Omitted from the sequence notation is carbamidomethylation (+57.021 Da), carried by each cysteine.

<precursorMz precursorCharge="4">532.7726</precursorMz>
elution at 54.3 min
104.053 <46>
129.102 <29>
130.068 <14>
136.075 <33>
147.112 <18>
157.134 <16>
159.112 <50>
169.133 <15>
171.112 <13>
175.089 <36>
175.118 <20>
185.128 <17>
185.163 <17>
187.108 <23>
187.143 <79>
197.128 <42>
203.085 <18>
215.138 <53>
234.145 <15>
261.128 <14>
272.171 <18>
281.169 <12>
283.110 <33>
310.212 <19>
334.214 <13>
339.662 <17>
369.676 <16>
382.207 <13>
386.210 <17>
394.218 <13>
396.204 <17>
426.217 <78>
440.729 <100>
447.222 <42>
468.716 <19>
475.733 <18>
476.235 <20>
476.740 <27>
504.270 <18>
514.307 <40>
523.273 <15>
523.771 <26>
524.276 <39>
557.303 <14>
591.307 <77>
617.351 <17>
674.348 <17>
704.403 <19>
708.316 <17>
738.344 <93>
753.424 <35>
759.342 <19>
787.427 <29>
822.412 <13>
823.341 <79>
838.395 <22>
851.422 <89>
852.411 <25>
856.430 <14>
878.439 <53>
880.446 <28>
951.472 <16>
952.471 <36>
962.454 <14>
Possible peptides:
1. MATIDKLTNDGTYSNLSKR (0.60)
Measured neutral mass: 2127.061 Da
Ion assignments: 104.053 is M immonium | 175.089 is a2 | 136.075 is Y immonium | 175.118 is y1 | 704.403 is y6 | 504.270 is y9-H2O++ | 203.085 is b2 | 951.472 is y8-NH3 | 856.430 is y15++

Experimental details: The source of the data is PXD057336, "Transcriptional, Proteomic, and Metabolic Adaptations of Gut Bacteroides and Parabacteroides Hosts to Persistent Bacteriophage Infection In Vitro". Digestion: trypsin. Which instrument and fragmentation? Orbitrap Exploris 480 and HCD.